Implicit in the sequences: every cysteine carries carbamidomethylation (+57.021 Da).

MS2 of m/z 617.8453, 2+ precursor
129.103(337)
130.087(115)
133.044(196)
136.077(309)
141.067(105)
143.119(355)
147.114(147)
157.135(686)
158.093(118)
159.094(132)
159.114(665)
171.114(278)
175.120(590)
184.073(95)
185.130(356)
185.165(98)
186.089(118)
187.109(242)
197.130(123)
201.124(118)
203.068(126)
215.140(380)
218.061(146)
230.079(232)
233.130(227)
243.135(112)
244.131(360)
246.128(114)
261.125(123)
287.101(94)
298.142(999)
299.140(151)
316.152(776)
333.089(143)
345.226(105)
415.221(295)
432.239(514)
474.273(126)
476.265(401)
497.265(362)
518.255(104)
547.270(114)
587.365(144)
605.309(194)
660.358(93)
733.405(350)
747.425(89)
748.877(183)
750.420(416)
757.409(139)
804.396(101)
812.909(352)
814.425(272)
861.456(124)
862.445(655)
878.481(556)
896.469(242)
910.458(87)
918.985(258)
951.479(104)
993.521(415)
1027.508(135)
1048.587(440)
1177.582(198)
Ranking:
- SVGIQYIEAVR: 0.99
Mods: none
Molecular formula: C55H91N15O17
Precursor error: +3.5 ppm
Bonds covered: 7 of 10
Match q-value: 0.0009
Observed mass: 1233.676 Da
Order taken from the database: S1-V2, Y6-I7, A9-V10
Explained peaks:
a2: 159.114
y1: 175.120
y7: 878.481
y9: 1048.587
y6: 750.420
b3: 244.131
imm(Y): 136.077
b2: 187.109
y4: 474.273
y7-NH3: 861.456
y1-NH3: 158.093
y3: 345.226
Probable second peptide in the scan: LANDGCIVQYRPEHGPLDAWR [z=4] - b2 185.130, y3 432.239, y4 547.270, y6 757.409, y7 814.425, y10 1177.582

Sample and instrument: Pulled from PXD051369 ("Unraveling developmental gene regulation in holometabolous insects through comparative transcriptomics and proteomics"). Sample from Bombyx mori. The sample: material: whole animal; time: egg, freshly laid (white); stage: egg. enzyme=trypsin. Instrument: Orbitrap Exploris 480; fragmentation: HCD.